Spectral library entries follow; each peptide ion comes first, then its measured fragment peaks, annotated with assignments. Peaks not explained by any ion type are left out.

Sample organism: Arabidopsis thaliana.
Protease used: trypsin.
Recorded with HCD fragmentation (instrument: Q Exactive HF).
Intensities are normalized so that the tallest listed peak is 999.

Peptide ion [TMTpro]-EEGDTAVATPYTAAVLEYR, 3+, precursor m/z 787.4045
102.0555,180 [immonium E];136.0760,356 [immonium Y];171.1130,124 [int AV];173.0924,128 [int TA];175.1193,356 [y1+];217.0823,112 [int DT];
233.1287,283 [int PY-CO];261.1238,140 [int PY];305.2144,212 [tag ion];338.1828,323 [y2+];434.2574,231 [b1+];504.2453,124 [int PYTAA];
563.3007,184 [b2+];679.3771,123 [y5+];735.3474,477 [b4+];750.4166,170 [y6+];818.3855,362 [b5-H2O+];821.4533,235 [y7+];
836.3961,486 [b5+];889.4231,156 [b6-H2O+];907.4326,999 [b6+];922.4989,365 [y8+];1006.5018,226 [b7+];1085.5638,212 [y9+];
1182.6152,937 [y10+];1283.6647,116 [y11+];1354.6965,140 [y12+]
Confidence: very high, 99%

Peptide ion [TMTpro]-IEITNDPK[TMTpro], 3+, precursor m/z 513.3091
102.0555,117 [immonium E];274.6903,344 [y2++];305.2143,285 [tag ion];390.3036,167 [a1+];418.2986,510 [b1+];451.3203,810 [y1+];
519.3469,85 [a2+];547.3413,999 [b2+];548.3771,721 [y2+];660.4257,279 [b3+]
Confidence: very high, 99%

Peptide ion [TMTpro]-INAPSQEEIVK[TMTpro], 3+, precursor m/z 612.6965
102.0555,251 [immonium E];305.2144,185 [tag ion];418.2984,83 [b1+];451.3201,999 [y1+];532.3428,193 [b2+];550.3893,247 [y2+];
575.3849,75 [a3+];603.3789,381 [b3+]
Confidence: very high, 99%